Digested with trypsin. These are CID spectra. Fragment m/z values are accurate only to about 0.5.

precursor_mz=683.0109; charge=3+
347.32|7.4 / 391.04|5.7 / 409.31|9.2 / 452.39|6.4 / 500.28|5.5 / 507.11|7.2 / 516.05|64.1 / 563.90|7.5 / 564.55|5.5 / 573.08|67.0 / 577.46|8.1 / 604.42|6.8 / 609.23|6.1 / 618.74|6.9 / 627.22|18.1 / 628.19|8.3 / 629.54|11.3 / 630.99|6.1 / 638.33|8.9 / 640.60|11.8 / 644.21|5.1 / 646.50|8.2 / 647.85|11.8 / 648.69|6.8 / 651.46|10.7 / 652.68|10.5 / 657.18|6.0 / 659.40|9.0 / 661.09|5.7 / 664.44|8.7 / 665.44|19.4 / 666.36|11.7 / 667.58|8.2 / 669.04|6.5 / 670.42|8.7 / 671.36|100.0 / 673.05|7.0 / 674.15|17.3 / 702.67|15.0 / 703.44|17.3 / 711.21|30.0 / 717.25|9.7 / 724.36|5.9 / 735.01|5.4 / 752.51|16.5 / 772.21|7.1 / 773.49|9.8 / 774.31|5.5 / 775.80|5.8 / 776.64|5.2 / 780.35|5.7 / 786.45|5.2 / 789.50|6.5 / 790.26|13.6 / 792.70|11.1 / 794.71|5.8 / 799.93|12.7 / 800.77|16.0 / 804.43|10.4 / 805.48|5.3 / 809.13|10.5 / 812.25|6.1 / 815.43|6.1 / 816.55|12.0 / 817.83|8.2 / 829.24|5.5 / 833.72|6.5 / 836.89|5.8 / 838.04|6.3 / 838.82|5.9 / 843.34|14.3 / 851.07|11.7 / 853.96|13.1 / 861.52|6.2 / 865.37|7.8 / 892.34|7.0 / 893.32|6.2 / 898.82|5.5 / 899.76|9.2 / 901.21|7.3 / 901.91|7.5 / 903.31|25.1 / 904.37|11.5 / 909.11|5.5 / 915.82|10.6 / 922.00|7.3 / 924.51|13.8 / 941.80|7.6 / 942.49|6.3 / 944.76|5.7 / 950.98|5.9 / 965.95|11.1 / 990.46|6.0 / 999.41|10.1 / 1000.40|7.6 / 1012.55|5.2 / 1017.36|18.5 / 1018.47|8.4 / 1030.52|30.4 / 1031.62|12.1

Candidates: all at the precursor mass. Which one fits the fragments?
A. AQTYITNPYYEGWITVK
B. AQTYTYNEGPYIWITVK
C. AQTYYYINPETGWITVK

Option C. Ion matches (b and y): 7 for A, 4 for B and 15 for C.

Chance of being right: 99%
Matched peaks: 516.05 [y9++], 573.08 [y10++], 609.23 [b5-H2O+], 627.22 [b5+], 628.19 [b5+ isotope], 629.54 [y11++], 703.44 [y6+], 711.21 [y12++], 790.26 [b6+], 792.70 [y13++], 804.43 [y7+], 805.48 [y7+ isotope], 851.07 [b14++], 903.31 [b7+], 904.37 [b7+ isotope], 924.51 [y15++], 999.41 [b8-H2O+], 1017.36 [b8+], 1018.47 [b8+ isotope], 1030.52 [y9+], 1031.62 [y9+ isotope]